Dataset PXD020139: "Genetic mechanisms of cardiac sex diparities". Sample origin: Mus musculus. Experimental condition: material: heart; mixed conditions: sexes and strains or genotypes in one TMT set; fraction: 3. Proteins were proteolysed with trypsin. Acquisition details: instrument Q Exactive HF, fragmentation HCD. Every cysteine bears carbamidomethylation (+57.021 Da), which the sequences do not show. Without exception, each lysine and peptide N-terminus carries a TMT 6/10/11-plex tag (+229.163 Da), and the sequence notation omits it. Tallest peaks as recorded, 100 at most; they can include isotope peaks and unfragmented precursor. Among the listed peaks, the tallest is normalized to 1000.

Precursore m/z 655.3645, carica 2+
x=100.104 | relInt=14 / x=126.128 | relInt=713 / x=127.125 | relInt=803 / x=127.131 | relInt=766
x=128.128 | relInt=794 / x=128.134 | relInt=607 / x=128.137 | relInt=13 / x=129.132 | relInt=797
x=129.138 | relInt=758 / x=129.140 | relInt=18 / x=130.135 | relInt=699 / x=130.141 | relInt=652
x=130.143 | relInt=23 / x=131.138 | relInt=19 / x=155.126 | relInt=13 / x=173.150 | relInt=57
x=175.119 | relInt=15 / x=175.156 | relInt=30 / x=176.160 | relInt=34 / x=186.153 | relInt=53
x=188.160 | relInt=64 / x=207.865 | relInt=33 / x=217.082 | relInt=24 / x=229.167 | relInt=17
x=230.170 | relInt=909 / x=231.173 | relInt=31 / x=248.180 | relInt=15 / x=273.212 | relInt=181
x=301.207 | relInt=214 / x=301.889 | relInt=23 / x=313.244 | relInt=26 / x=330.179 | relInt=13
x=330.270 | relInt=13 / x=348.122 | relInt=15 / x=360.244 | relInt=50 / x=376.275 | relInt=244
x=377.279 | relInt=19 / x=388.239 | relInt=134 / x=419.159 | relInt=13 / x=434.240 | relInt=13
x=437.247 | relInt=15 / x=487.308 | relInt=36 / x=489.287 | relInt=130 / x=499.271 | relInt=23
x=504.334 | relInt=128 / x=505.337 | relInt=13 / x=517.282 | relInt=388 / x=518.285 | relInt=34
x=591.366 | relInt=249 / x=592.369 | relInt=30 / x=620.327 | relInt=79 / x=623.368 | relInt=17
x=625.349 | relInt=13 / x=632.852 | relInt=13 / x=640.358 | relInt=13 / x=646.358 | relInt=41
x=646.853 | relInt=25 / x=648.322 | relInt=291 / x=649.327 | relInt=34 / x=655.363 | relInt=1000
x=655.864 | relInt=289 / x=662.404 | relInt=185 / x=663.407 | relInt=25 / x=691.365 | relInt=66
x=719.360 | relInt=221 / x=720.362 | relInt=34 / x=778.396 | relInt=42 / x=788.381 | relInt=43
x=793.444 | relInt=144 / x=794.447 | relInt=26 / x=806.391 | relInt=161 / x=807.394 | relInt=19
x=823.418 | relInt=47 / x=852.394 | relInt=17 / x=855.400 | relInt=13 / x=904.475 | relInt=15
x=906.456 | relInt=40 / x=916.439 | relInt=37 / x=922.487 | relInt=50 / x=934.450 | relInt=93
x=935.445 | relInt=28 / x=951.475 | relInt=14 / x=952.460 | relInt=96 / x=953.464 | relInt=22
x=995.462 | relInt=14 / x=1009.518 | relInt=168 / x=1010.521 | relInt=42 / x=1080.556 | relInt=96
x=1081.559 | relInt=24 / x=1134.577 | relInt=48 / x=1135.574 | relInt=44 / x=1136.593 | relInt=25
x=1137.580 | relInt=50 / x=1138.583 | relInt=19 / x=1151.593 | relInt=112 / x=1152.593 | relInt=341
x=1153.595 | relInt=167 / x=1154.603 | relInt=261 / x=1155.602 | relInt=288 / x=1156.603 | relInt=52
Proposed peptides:
#1 ASEMASQK: almost certain
Modifications: only the fixed ones | Monoisotopic mass: 1308.7113 Da | Matched intensity: 85% | Cleavages seen: 7 of 7 | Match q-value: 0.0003 | Species: Mus musculus | Observed mass: 1308.714 Da
Assigned peaks: 126.128 tag reporter | 127.125 tag reporter | 127.131 tag reporter | 128.128 tag reporter | 128.134 tag reporter | 128.137 tag reporter | 129.132 tag reporter | 129.138 tag reporter | 129.140 tag reporter | 130.135 tag reporter | 130.141 tag reporter | 130.143 tag reporter | 131.138 tag reporter | 217.082 int(SE) | 230.170 intact tag | 231.173 intact tag+i | 273.212 a(1) | 301.207 b(1) | 348.122 int(SEM) | 360.244 a(2) | 376.275 y(1) | 377.279 y(1)+i | 388.239 b(2) | 419.159 int(SEMA) | 487.308 y(2)-NH3 | 489.287 a(3) | 499.271 b(3)-H2O | 504.334 y(2) | 505.337 y(2)+i | 517.282 b(3) | 518.285 b(3)+i | 591.366 y(3) | 592.369 y(3)+i | 620.327 a(4) | 646.358 prec-H2O²⁺ | 648.322 b(4) | 649.327 b(4)+i | 655.363 prec²⁺ | 655.864 prec²⁺+i | 662.404 y(4) | 663.407 y(4)+i | 691.365 a(5) | 719.360 b(5) | 720.362 b(5)+i | 778.396 a(6) | 788.381 b(6)-H2O | 793.444 y(5) | 794.447 y(5)+i | 806.391 b(6) | 807.394 b(6)+i | 904.475 y(6)-H2O | 906.456 a(7) | 916.439 b(7)-H2O | 922.487 y(6) | 934.450 b(7) | 935.445 b(7)+i | 1009.518 y(7) | 1010.521 y(7)+i